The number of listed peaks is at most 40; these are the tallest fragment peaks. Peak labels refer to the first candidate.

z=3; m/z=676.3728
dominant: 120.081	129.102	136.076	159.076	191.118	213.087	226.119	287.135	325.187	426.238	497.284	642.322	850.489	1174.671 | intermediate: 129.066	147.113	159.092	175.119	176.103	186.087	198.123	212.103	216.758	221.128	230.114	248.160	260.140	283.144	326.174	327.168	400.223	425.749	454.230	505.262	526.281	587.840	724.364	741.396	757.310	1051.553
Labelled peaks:
159.076	b2
175.119	y1
226.119	int(GAP)
287.135	b3
325.187	int(PQV)
326.174	int(LPD)
400.223	b4
425.749	y8^2+
454.230	int(QLPD)
497.284	y4
587.840	y11^2+
850.489	y8
1174.671	y11
Leading candidate: TGQLPDLGAPQVPGAKPPQR - good
Calculated mass: 2026.0960 Da
Precursor error: +0.3 ppm
Bond coverage: 7 of 19
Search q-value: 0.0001
Specificity: one end was not made by the enzyme

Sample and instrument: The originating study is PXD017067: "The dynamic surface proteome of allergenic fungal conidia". The sample: organism: Alternaria alternata; material: resting conidia. Digestion protease: trypsin. MS/MS acquired on Q Exactive.